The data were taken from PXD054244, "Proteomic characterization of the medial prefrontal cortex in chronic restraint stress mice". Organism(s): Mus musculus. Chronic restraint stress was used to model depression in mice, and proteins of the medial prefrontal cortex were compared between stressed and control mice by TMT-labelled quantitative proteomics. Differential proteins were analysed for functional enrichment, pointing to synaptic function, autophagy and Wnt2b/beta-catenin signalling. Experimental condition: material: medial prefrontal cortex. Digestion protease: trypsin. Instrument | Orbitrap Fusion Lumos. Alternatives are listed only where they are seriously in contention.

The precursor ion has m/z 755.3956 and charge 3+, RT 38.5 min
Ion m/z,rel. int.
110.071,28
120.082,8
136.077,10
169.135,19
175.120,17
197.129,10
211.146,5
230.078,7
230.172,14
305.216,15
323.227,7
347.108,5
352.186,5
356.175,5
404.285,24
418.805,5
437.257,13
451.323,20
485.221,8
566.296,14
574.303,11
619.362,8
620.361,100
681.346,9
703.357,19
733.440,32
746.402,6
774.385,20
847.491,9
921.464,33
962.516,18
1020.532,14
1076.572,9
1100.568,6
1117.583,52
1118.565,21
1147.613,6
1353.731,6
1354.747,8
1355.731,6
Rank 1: [TMTpro]-VTDINDNAPVFAHEVYR
Chance of being right: 0.99
Competing matches: none close
Elemental formula: C95[13C]7H155N25[15N]2O31 | Intensity explained: 78% | Bonds covered: 14 of 16 | From protein: Protocadherin Fat 3 (Fat3, Q8BNA6) | Position in protein: 2913-2929 | Taxon: Mus musculus | Order taken from the database: T2-D3, V15-Y16
Labelled peaks:
y(1) +R 175.120
y(3) +VY 437.257
y(4) +E 566.296
y(5) +H 703.357
y(5)(2+) 352.186
y(6) +A 774.385
y(7) +F 921.464
y(8) +V 1020.532
y(9) +P 1117.583
b(1) +[TMTpro]-V 404.285
b(3) +TD 620.361
b(4) +I 733.440
b(5) +N 847.491
b(6) +D 962.516
b(7) +N 1076.572
y(9)-NH3 1100.568
int(PV-CO) 169.135
int(PV) 197.129
int(ND) 230.078
int(FAH) 356.175
int(FAHE) 485.221
imm(H) 110.071
imm(F) 120.082
imm(Y) 136.077
tag ion 305.216